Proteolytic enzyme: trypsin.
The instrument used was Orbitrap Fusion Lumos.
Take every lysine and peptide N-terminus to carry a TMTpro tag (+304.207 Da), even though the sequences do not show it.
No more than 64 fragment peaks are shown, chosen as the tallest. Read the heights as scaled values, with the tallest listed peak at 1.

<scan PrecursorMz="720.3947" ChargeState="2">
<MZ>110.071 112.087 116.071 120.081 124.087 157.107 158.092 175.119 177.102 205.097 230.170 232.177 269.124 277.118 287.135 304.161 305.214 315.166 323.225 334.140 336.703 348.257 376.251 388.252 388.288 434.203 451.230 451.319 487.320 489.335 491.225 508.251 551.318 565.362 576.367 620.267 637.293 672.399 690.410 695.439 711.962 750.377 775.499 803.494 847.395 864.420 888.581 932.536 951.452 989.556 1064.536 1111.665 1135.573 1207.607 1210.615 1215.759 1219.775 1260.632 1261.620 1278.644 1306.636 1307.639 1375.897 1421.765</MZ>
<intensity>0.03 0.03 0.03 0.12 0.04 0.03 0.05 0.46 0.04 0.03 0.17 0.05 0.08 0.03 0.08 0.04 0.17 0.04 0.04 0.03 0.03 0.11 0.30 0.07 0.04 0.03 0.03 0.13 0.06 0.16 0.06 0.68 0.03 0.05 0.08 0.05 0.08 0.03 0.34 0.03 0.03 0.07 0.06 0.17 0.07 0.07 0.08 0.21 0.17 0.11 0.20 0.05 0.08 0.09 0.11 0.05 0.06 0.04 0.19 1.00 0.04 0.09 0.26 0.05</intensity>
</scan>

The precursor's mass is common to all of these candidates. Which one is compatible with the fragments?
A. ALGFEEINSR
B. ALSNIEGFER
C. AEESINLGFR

ALSNIEGFER (B).

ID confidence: high
Fragment ions:
mz,ion
508.251,y4+
175.119,y1+
690.410,b4+
376.251,b1+
932.536,b6+
1064.536,y9+
803.494,b5+
951.452,y8+
305.214,cleaved tag
489.335,b2+
120.081,imm. F
989.556,b7+
348.257,a1+
287.135,y2-NH3+
576.367,b3+
637.293,y5+
750.377,y6+
847.395,y7-NH3+
864.420,y7+
491.225,y4-NH3+
775.499,a5+
158.092,y1-NH3+
620.267,y5-NH3+
304.161,y2+
315.166,internal LSN
177.102,internal GF-CO
277.118,internal FE
451.230,y3+
205.097,internal GF
672.399,b4-H2O+
334.140,internal EGF
434.203,y3-NH3+
112.087,imm. R-NH3
157.107,y1-H2O+